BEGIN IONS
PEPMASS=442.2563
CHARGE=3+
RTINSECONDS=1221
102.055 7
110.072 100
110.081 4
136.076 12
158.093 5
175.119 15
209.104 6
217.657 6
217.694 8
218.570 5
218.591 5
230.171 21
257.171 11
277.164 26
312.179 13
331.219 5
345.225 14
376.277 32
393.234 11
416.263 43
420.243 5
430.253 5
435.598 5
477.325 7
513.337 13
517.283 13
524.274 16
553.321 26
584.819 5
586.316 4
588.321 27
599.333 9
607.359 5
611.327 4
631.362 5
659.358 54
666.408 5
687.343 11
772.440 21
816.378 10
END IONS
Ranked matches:
  [TMT6plex]-AESAALHAGLR, very high
Mods: a TMT 6/10/11-plex tag on the N-terminus
Molecular formula: C54[13C]4H98N17[15N]O17
Calculated monoisotopic mass: 1323.7462 Da
Protein: Transforming, acidic coiled-coil containing protein 1 (Tacc1, A0ABK0LGK2)
Location: 745-755
Observed mass: 1323.747 Da
Peak identities: immonium E 102.055, immonium H 110.072, y(1)-NH3 158.093, y(1) 175.119, internal HA 209.104, tag ion 230.171, y(5)^2 277.164, y(3) 345.225, y(4) 416.263, b(2) 430.253, b(3) 517.283, y(5) 553.321, b(4) 588.321, a(5) 631.362, b(5) 659.358, y(6) 666.408, b(6) 772.440

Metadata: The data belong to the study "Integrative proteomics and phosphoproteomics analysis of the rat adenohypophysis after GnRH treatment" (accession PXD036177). The sample under study is from Rattus norvegicus. Recorded for this sample: material: adenohypophysis; multiplexed conditions: negative control and GnRH (gonadorelin) treated. Enzymatic digestion was performed using trypsin. Fragmentation was carried out by HCD, with Q Exactive HF as the instrument.